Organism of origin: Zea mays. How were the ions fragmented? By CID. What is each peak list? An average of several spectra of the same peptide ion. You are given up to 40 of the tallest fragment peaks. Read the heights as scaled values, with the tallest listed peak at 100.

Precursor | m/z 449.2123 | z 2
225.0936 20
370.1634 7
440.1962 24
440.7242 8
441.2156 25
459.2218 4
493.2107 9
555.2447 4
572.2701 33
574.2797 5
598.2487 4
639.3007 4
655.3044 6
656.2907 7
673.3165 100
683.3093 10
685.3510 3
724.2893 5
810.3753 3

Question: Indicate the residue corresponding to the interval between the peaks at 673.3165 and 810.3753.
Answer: Observed 137.0588, residue mass 137.0589, matched to histidine (H).

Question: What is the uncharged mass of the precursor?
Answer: 896.410 Da, from (m/z − 1.00728) × 2.

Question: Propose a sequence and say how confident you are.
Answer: SHTNAPDR
Confidence: 99%
Alternative assignments: -

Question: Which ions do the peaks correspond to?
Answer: [(225.0936, "b2"), (370.1634, "y3-NH3"), (493.2107, "b5-H2O"), (555.2447, "y5-NH3"), (572.2701, "y5"), (655.3044, "y6-H2O"), (656.2907, "y6-NH3"), (673.3165, "y6"), (810.3753, "y7")]

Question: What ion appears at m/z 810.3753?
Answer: Peak at m/z 810.3753, assigned y7: the last 7 residues (HTNAPDR), charge 1+.

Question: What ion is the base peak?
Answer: Ion: y6. m/z: 673.3165. Corresponds to the last 6 residues (TNAPDR), charge 1+.

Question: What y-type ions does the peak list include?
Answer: y5, y6 and y7.